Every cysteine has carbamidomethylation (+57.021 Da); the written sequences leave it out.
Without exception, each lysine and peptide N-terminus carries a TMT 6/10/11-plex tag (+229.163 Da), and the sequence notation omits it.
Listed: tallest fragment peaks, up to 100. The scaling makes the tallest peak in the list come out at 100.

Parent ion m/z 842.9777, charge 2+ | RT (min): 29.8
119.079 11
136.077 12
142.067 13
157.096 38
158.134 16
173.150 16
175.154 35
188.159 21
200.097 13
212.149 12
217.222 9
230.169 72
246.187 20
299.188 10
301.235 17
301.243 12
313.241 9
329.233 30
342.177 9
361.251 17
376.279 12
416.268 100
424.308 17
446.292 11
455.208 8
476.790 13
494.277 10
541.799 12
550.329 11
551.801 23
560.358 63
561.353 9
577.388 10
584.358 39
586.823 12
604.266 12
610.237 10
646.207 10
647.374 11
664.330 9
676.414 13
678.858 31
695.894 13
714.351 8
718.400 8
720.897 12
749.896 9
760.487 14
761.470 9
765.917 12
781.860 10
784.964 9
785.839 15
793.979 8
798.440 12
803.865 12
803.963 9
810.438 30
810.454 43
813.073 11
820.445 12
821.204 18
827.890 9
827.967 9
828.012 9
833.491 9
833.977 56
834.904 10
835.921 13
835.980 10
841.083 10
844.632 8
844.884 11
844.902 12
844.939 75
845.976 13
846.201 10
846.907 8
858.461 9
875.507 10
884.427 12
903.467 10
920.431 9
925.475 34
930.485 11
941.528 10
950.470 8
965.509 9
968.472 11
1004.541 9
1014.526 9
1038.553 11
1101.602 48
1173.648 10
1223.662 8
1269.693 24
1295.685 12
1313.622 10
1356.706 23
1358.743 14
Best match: VSPAPEDLSPSK
Confidence in the match: 99%
Chemical formula: C69[13C]8H127N15[15N]2O24 | Matched intensity: 39% | Cleavages seen: 10 of 11 | Protein: ClpB chaperone, Hsp100 family (HaLaN_11311, A0A699YZZ4) | Residues: 28-39 | Order not shown by the fragments: P10-S11
Fragment ions:
| m/z | ion |
|---|---|
| 416.27 | b2 |
| 230.17 | intact tag |
| 560.36 | y3 |
| 833.98 | precursor-H2O^2+ |
| 1101.60 | y8 |
| 810.45 | b6 |
| 584.36 | b4 |
| 925.48 | b7 |
| 678.86 | y11^2+ |
| 329.23 | b1 |
| 1269.69 | y10 |
| 1356.71 | y11 |
| 760.49 | y5 |
| 376.28 | y1 |
| 301.24 | a1 |
| 586.82 | y9^2+ |
| 1038.55 | b8 |
| 875.51 | y6 |
| 1004.54 | y7 |
| 858.46 | y6-NH3 |

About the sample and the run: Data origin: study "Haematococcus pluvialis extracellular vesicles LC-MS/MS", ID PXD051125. Digestion was done with trypsin.